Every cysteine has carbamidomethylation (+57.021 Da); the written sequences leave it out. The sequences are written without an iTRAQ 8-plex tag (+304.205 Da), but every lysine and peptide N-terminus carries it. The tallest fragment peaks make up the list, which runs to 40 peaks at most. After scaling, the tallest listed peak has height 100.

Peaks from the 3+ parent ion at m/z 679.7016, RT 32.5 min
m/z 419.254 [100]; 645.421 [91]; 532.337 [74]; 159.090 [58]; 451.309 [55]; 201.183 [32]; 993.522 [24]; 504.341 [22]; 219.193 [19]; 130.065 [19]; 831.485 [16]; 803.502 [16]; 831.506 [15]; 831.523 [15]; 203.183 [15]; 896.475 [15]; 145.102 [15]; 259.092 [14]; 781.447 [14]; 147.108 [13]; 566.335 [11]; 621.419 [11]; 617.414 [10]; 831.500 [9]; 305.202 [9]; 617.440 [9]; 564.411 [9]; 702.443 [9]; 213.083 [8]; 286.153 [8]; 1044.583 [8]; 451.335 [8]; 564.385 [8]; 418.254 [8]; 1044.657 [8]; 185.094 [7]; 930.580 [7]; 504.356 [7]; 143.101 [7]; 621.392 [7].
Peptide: NILWVNPDCGLK (prob. 99%)
Monoisotopic mass: 2036.1338 Da
Precursor mass error: -24.9 ppm
Backbone bonds with an ion: 11 of 11
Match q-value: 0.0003
Residues the ladder does not order: none
Peak labels: 419.254 b1 | 645.421 b3 | 532.337 b2 | 159.090 W immonium | 451.309 y1 | 993.522 y6 | 504.341 a2 | 803.502 a4 | 831.506 b4 | 896.475 y5 | 781.447 y4 | 621.419 y3 | 617.440 a3 | 564.411 y2 | 286.153 internal-WV | 930.580 b5

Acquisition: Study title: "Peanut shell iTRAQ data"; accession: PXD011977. This sample is of Arachis hypogaea origin. The protein sample was treated with trypsin for digestion. Acquired on TripleTOF 5600.